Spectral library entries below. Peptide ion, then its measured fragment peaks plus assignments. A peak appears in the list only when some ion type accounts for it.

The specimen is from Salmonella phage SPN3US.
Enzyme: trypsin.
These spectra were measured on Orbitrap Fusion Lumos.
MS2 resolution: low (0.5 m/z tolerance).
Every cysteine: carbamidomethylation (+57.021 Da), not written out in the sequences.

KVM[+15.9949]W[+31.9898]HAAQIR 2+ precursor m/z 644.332
110.16 54 [H immonium]
175.20 74 [y1]
200.22 17 [a2]
228.24 18 [b2]
270.22 39 [y2-H2O]
288.23 35 [y2]
348.24 51 [y6++]
357.31 19 [b3-H2O]
375.30 22 [b3]
398.25 36 [y3-H2O]
416.28 98 [y3]
470.34 29 [y4-NH3]
487.43 26 [y4]
530.76 38 [y8++]
558.40 31 [y5]
580.37 54 [y9++]
635.64 100 [prec-H2O++]
695.46 23 [y6]
730.49 18 [b5]
913.57 24 [y7]
Confidence: good

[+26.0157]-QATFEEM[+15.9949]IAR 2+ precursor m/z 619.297
120.16 86 [F immonium]
127.14 56 [a1]
155.06 8 [b1]
175.20 28 [y1]
198.20 100 [a2]
209.19 26 [b2-NH3]
226.20 79 [b2]
246.15 30 [y2]
299.26 13 [a3]
309.19 13 [b3-H2O]
310.19 28 [b3-NH3]
327.20 28 [b3]
359.28 21 [y3]
456.26 17 [b4-H2O]
506.38 27 [y4]
610.33 11 [prec-H2O++]
635.31 75 [y5]
746.40 16 [y6-H2O]
764.39 98 [y6]
765.35 9 [y6 M+1]
911.44 69 [y7]
912.47 9 [y7 M+1]
1012.51 67 [y8]
1013.52 9 [y8 M+1]
Confidence: good